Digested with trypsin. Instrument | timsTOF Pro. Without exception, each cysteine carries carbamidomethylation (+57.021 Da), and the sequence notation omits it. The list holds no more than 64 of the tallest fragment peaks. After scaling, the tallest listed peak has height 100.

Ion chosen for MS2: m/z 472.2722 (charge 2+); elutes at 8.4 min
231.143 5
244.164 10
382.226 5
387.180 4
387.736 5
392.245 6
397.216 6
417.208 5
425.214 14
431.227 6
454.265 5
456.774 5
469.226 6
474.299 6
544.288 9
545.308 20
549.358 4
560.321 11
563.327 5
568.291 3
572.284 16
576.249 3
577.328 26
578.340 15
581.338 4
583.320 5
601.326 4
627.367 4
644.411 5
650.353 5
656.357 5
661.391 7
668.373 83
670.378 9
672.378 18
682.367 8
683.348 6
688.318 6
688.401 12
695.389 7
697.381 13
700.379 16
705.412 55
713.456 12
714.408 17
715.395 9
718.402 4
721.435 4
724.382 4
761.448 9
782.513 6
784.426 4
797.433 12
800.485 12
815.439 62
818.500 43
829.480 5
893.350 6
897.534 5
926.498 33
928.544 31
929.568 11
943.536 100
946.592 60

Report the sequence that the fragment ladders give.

The precursor, m/z 472.2722 with charge state 2+, has neutral mass 942.530 Da.

y ladder (C-terminus first), start = water + proton (19.018):
y2 244.164: +225.146 = a gap that may be K + P (this step gives no order)
y? 581.338: +337.174 = a gap that this step does not resolve
y? 668.373: +87.035 = S
y? 815.439: +147.066 = F
From the final y ion to the full peptide (MH+): 128.10 = K

b series | from N-terminus | start H+ (1.007):
b? 563.327: +562.320 = a gap that this step does not resolve
b? 700.379: +137.052 = H
b? 797.433: +97.054 = P
Delta (MH+ - H2O - last b): 128.09 = K

Across the two ladders, b 563.327 to the complement of y 581.338: 200.12 = a gap that may be L/I + S, or T + V (this step gives no order)

Putting the steps together: KFS(200.12 Da)HPK. This is not a full sequence.

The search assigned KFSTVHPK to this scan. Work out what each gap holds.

200.12 = TV (calculated 200.116)
Total: 942.529 Da calculated, 942.530 Da from the precursor.

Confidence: 99%
Peak assignments:
  244.16 y(2)
  425.21 int STVH
  545.31 b(5)-H2O
  563.33 b(5)
  581.34 y(5)
  650.35 y(6)-H2O
  668.37 y(6)
  682.37 b(6)-H2O
  683.35 b(6)-NH3
  700.38 b(6)
  797.43 b(7)
  815.44 y(7)
  943.54 precursor